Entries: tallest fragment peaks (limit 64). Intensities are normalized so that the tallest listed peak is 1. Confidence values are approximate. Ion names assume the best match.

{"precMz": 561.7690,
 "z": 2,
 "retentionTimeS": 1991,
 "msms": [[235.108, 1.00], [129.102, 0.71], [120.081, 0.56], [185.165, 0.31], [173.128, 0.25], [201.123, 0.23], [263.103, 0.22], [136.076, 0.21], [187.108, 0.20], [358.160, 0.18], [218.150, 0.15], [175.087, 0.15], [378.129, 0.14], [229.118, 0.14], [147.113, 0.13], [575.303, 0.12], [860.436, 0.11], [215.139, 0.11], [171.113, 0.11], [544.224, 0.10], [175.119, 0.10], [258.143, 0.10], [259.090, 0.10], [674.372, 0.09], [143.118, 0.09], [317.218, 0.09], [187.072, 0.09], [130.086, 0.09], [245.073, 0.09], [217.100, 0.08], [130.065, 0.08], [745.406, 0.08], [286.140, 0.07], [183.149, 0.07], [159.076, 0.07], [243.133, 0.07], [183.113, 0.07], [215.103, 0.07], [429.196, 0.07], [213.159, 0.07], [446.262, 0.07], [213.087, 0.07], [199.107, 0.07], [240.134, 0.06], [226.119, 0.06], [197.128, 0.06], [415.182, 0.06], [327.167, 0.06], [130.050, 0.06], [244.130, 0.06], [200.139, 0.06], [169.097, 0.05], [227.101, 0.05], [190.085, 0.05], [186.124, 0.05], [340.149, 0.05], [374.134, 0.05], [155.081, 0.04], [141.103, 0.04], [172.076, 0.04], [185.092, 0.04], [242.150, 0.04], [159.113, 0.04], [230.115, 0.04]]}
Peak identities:
y(1) +K: 147.113
y(2) +A: 218.150
y(3) +V: 317.218
y(4) +E: 446.262
y(5) +E: 575.303
y(6) +V: 674.372
y(7) +A: 745.406
y(8) +D: 860.436
b(2) +DF: 263.103
b(3) +D: 378.129
y(1)-H2O: 129.102
y(1)-NH3: 130.086
y(2)-H2O: 200.139
y(2)-NH3: 201.123
a(2): 235.108
int DAV: 286.140
int VEE-H2O: 340.149
int VEE: 358.160
int DAVE: 415.182
int AVEE: 429.196
Imm-F: 120.081
Candidates, best first: {"DFDAVEEVAK": "99%"}
Modifications: none
Elemental formula: C49H75N11O19
Error: -0.6 ppm
Intensity explained: 53%
Backbone bonds with an ion: 8 of 9
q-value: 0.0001
Observed mass: 1121.523 Da
Stretches of unproven order: D1-F2

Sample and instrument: Sample conditions: organism: Alternaria alternata; material: resting conidia. Digest: trypsin. Instrument for these spectra: Q Exactive.